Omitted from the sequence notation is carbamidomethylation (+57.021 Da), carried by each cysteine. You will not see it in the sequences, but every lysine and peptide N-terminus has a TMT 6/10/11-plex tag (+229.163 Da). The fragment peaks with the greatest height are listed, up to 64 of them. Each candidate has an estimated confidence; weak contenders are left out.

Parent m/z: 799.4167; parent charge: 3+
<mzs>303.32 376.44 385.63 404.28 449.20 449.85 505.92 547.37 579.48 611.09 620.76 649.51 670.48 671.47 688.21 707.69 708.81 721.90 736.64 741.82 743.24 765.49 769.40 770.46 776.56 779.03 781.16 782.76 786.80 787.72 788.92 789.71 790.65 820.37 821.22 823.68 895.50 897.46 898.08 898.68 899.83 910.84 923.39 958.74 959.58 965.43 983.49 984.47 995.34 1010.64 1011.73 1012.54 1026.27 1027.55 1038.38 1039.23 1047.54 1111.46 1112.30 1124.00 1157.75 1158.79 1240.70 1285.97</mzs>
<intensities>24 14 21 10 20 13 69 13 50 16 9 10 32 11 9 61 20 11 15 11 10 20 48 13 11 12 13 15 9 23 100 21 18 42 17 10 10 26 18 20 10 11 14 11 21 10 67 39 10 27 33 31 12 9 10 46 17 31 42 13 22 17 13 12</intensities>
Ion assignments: 303.32 (y3 +GAR); 820.37 (y8); 983.49 (y9 +Y); 1111.46 (y10 +Q); 620.76 (y11++ +Q); 670.48 (b4); 769.40 (b5 +V); 897.46 (b6 +Q); 1010.64 (b7 +L); 505.92 (b7++); 1157.75 (b8 +F); 579.48 (b8++); 707.69 (b10++ +QQ); 788.92 (b11++ +Y); 1047.54 (b16++); 965.43 (y9-H2O); 547.37 (y10-H2O++); 671.47 (b4 isotope); 770.46 (b5 isotope); 821.22 (y8 isotope); 984.47 (y9 isotope); 1158.79 (b8 isotope)
Sequence: VEVLVQLFQQYDDDTAGAR, probability 99%
Chemical formula: C103[13C]4H167N26[15N]O35
Calculated monoisotopic mass: 2395.2222 Da
Explained intensity: 52%
Backbone bonds with an ion: 9 of 18
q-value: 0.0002
Observed mass: 2395.228 Da

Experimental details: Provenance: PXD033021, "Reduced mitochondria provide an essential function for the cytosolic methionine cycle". The sample comes from Paratrimastix pyriformis. Recorded for this sample: material: cells; tmt channels: differential centrifugation subcellular fractions (LOPIT). Digest: trypsin. Tandem mass spectra were obtained on Orbitrap Fusion by means of CID fragmentation. The fragment scans are low resolution (about ±0.5 m/z).